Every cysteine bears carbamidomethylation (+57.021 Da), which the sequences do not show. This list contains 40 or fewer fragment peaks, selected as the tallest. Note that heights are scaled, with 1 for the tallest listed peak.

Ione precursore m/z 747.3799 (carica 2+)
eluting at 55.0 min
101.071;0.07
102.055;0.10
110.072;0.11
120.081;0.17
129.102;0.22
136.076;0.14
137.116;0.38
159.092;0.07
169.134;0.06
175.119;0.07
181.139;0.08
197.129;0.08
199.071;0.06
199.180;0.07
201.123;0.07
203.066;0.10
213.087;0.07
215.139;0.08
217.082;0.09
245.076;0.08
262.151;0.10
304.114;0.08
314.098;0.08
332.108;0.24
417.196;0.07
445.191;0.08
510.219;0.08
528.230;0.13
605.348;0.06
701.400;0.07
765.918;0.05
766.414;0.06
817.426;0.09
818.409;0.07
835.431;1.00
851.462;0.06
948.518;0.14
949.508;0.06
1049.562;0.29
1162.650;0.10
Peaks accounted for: y7 835.431; y9 1049.562; b3 332.108; F immonium 120.081; y8 948.518; b5-18 528.230; b2 203.066; y10 1162.650; y2 262.151; E immonium 102.055; internal ES 217.082; y7-18 817.426; b4 445.191; internal IT 215.139; internal N[Deamidated]E 245.076; internal PV 197.129; a3 304.114; b3-18 314.098; a4 417.196; y1 175.119; y7-17 818.409; internal VT 201.123; internal PV-28 169.134; internal ES-18 199.071
Likeliest peptide: SN[Deamidated]EITIPVTFESR
Match confidence: 99%
Modified residues: deamidation on N2
Molecular formula: C65H104N16O24
Monoisotopic mass: 1492.7409 Da
Mass error: +2.9 ppm
Bonds covered: 7 of 12
From protein: Heat shock protein beta-1 (HSPB1, P04792)
Protein's organism: Homo sapiens

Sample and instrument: Organism(s): Homo sapiens. Sample details: strain: MCF-7; material: cell lysate; method: SILAC, Q Exactive; silac pair: MCF-7 vs MCF-7 control. Fragmented using HCD.